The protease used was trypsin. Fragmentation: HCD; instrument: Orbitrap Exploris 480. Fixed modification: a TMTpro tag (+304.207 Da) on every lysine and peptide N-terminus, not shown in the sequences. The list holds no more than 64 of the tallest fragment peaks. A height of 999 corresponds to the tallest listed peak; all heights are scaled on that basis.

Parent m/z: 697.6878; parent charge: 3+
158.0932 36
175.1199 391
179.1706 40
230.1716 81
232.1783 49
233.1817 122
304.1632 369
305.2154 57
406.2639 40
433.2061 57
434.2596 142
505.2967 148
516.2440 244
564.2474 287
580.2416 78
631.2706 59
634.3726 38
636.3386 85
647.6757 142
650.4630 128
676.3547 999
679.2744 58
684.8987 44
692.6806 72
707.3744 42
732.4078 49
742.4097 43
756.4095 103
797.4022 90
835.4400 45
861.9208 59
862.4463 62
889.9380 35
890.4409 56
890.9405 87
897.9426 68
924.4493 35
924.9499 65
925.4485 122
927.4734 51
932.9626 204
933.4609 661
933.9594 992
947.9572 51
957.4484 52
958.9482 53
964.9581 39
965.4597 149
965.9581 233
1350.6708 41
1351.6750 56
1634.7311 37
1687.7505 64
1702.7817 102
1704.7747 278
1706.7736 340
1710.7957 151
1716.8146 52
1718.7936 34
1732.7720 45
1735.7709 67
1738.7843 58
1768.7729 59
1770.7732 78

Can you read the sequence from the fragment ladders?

Precursor neutral mass is 2090.042 Da (m/z 697.6878, charge state 3+).

With water plus a proton (19.018) as the starting point, the y ladder from the C-terminus reads:
y1 175.1199: +156.1021 = R
y2 304.1632: +129.0433 = E
y3 433.2061: +129.0429 = E
y4 580.2416: +147.0355 = M(+15.99)
From the final y ion to the whole peptide (MH+): 1510.81 = an unread stretch

From a start of one proton (1.007), the b ions read from the N-terminal end:
b1 434.2596: +433.2523 = E with the terminal +304.21
b2 505.2967: +71.0371 = A
b3 636.3386: +131.0419 = M
b4 707.3744: +71.0358 = A
b5 835.4400: +128.0656 = Q

Across the two ladders, b 835.4400 to the complement of y 580.2416: 676.37 = an unread stretch

These steps get as far as EAMAQ{676.37}M(ox)EER, leaving the gaps open.

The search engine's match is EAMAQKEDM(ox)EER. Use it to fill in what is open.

676.37 Da is K(tmtpro)ED, whose residues add up to 676.372.
The whole peptide comes to 2090.027 Da, against 2090.042 measured.

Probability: 99%
Interpreted peaks: 158.0932 -> y1-NH3, 175.1199 -> y1, 304.1632 -> y2, 305.2154 -> tag ion, 406.2639 -> a1, 433.2061 -> y3, 434.2596 -> b1, 505.2967 -> b2, 516.2440 -> y4-CH4SO, 580.2416 -> y4, 631.2706 -> y5-CH4SO, 634.3726 -> b6²⁺, 636.3386 -> b3, 676.3547 -> parent-CH4SO³⁺, 707.3744 -> b4, 756.4095 -> b8²⁺, 835.4400 -> b5